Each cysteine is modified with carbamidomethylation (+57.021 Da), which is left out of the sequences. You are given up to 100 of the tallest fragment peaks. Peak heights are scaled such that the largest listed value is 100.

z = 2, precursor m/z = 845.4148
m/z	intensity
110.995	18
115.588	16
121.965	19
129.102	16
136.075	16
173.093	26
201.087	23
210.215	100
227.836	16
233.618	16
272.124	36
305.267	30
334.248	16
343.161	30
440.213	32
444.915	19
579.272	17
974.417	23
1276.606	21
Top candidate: AEAAATALQQQAETMR
Reliability: fairly confident, 90%
Calculated mass: 1688.8152 Da; Mass error: -0.1 ppm; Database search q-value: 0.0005; Protein match: DNA-binding protein (H16_B1261, Q0K1S3); Location: 155-170; Species: Cupriavidus necator; Stretches of unproven order: A1-E2, T6-R16
Ion assignments: 173.09 -> a2 | 201.09 -> b2 | 272.12 -> b3 | 343.16 -> b4 | 974.42 -> y8-NH3 | 1276.61 -> y11

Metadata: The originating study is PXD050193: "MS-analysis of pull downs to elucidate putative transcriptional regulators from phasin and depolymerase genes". Sample from Cupriavidus necator H16. Conditions of this sample: strain: Re2058/pCB113 (derived from H16); material: promoter pull-down eluate from crude protein extract; medium: mineral salts medium with canola oil and urea; treatment: promoter DNA pull-down. Protease: trypsin. Instrument | Q Exactive HF. Charge deconvolution was applied to those fragments whose charge was readable.